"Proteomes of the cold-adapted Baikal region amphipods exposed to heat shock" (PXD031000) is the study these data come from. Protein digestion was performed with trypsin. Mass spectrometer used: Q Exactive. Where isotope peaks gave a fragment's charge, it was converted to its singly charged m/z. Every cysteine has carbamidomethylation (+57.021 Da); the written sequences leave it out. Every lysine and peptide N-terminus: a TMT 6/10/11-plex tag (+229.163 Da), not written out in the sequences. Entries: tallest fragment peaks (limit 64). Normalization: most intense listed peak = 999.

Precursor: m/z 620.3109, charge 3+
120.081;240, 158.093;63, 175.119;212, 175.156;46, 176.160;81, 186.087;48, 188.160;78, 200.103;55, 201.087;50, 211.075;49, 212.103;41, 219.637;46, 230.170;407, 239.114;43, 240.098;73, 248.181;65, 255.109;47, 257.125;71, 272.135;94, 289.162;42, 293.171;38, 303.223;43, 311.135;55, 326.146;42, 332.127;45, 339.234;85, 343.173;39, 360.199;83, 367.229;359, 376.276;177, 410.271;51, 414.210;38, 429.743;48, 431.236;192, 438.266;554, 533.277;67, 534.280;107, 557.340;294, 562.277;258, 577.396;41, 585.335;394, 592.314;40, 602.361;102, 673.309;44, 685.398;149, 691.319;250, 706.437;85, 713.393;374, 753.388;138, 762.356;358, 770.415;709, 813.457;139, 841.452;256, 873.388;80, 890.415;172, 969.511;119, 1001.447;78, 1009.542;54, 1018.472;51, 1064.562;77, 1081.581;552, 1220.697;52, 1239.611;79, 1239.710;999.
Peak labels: 175.119: y1, 289.162: y2, 360.199: y3, 431.236: y4, 562.277: y5, 691.319: y6, 762.356: y7, 890.415: y8, 1018.472: y9, 367.229: b1, 438.266: b2, 219.637: b2(2+), 585.335: b3, 293.171: b3(2+), 713.393: b4, 770.415: b5, 841.452: b6, 969.511: b7, 158.093: y1-17, 272.135: y2-17, 343.173: y3-17, 414.210: y4-17, 673.309: y6-18, 873.388: y8-17, 1001.447: y9-17, 753.388: b5-17, 339.234: a1, 410.271: a2, 557.340: a3, 685.398: a4, 813.457: a6, 186.087: internal-QG, 200.103: internal-AQ, 201.087: internal-AE, 257.125: internal-QQ, 332.127: internal-AEM, 120.081: immonium F, 230.170: tag ion
Sequence: HAFQGAQQAEMAANR
Chance of being right: 99%
Monoisotopic mass: 1857.9107 Da | Share of listed intensity explained: 68% | Bonds covered: 14 of 14 | Precursor neutral mass: 1857.911 Da | Order not shown by the fragments: none